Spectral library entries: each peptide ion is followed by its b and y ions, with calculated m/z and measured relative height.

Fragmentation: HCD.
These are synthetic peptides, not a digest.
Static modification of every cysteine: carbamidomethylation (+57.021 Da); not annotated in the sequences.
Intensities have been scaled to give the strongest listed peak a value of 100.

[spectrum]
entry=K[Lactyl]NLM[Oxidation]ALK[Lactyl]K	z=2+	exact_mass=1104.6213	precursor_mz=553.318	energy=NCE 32
      m/z  I(rel) % assignment
  147.113        92      y(1)
  315.166       100      b(2)
  347.229        89      y(2)
  396.238         8  y(6)(2+)
  428.250        48      b(3)
  460.313        28      y(3)
  531.350        37      y(4)
  575.286         8      b(4)
  646.323         6      b(5)
  678.385        50      y(5)
  759.407        10      b(6)
  791.470        57      y(6)
  905.512        58      y(7)
  959.523         2      b(7)

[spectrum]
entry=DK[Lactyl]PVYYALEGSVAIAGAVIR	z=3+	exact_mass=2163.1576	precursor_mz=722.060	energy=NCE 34
      m/z  I(rel) % assignment
  175.119        42      y(1)
  288.203        10      y(2)
  316.150        74      b(2)
  455.221        13  b(7)(2+)
  511.763        10  b(8)(2+)
  512.271        11      b(4)
  515.330        88      y(5)
  576.285         6  b(9)(2+)
  586.367        56      y(6)
  675.335        10      b(5)
  699.451        57      y(7)
  770.488       100      y(8)
  838.398        13      b(6)
  869.557        24      y(9)
  909.435        35      b(7)
  956.589         9     y(10)
 1013.610        35     y(11)
 1022.519        12      b(8)
 1142.653        13     y(12)
 1255.737         8     y(13)
 1326.774         8     y(14)

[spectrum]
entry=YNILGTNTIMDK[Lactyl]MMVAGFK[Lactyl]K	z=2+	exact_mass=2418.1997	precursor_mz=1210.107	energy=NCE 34
      m/z  I(rel) % assignment
  147.113         3      y(1)
  278.114       100      b(2)
  347.229        23      y(2)
  391.198        24      b(3)
  494.297         5      y(3)
  551.319        29      y(4)
  622.356        32      y(5)
  721.424        14      y(6)
  852.465        14      y(7)
  983.505        10      y(8)
 1128.575         3 y(19)(2+)
 1183.621         6      y(9)
 1298.648        10     y(10)
 1429.689        17     y(11)
 1542.773         5     y(12)
 1643.821         5     y(13)
 1915.933         4     y(16)

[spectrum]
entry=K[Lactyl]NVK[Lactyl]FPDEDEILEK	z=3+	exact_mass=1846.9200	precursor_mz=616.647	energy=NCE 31
      m/z  I(rel) % assignment
  147.113        16      y(1)
  276.155        10      y(2)
  315.166         1      b(2)
  381.213         1  b(5)(2+)
  389.239        11      y(3)
  495.735         1  y(8)(2+)
  502.324         5      y(4)
  544.261       100  y(9)(2+)
  551.774         2  b(8)(2+)
  609.288         1  b(9)(2+)
  617.796        44 y(10)(2+)
  631.366         4      y(5)
  746.393        10      y(6)
  875.436        12      y(7)
  973.499         1      b(7)
  990.463        30      y(8)
 1087.515        14      y(9)

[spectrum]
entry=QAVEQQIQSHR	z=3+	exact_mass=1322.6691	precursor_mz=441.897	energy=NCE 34
      m/z  I(rel) % assignment
  156.593         2  y(2)(2+)
  175.119        37      y(1)
  200.103         5      b(2)
  264.138         2  y(4)(2+)
  299.171         7      b(3)
  312.178        15      y(2)
  320.680         3  y(5)(2+)
  384.709         1  y(6)(2+)
  399.210        60      y(3)
  428.214         4      b(4)
  448.738         2  y(7)(2+)
  513.260         3  y(8)(2+)
  527.268       100      y(4)
  556.273         3      b(5)
  562.794         2  y(9)(2+)
  598.313         1 y(10)(2+)
  640.353        44      y(5)
  684.331         2      b(6)
  768.411        23      y(6)
  896.470         7      y(7)
 1025.512         4      y(8)

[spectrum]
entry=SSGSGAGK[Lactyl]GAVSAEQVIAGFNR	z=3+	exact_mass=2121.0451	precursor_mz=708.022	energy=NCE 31
      m/z  I(rel) % assignment
  175.071         8      b(2)
  175.119        38      y(1)
  289.162        15      y(2)
  319.125         4      b(4)
  339.190         6  y(6)(2+)
  376.146         3      b(5)
  388.724         3  y(7)(2+)
  416.693         3 b(10)(2+)
  436.230        16      y(3)
  447.183         5      b(6)
  452.754         2  y(8)(2+)
  466.228         6 b(11)(2+)
  493.252        73      y(4)
  517.275         2  y(9)(2+)
  552.793         2 y(10)(2+)
  564.289        83      y(5)
  596.309         4 y(11)(2+)
  609.784         4 b(14)(2+)
  673.813         6 b(15)(2+)
  677.373       100      y(6)
  681.362         1 y(13)(2+)
  704.321         7      b(8)
  723.347         6 b(16)(2+)
  761.342         2      b(9)
  776.441        35      y(7)
  832.380        19     b(10)
  838.442         1 y(16)(2+)
  931.448        24     b(11)
  974.498         1 y(20)(2+)
 1033.542         4      y(9)
 1089.517         3     b(13)
 1104.580         3     y(10)
 1191.612         8     y(11)
 1218.560         8     b(14)
 1290.680         1     y(12)
 1346.618         5     b(15)
 1558.771         1     b(17)

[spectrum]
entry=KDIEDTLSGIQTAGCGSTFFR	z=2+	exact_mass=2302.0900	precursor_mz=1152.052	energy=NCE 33
      m/z  I(rel) % assignment
  175.119       100      y(1)
  244.129        31      b(2)
  815.415        28      b(7)

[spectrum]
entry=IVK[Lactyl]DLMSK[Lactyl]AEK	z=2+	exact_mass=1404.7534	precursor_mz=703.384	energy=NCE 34
      m/z  I(rel) % assignment
  147.113        13      y(1)
  213.160        20      b(2)
  276.155         6      y(2)
  347.193        18      y(3)
  413.276        13      b(3)
  430.233         4  b(7)(2+)
  528.303        12      b(4)
  547.309        16      y(4)
  597.308        11  y(9)(2+)
  634.341        41      y(5)
  641.387         1      b(5)
  646.842         5 y(10)(2+)
  765.381        42      y(6)
  772.427         1      b(6)
  878.465        45      y(7)
  993.492       100      y(8)
 1193.608        88      y(9)
 1292.677        11     y(10)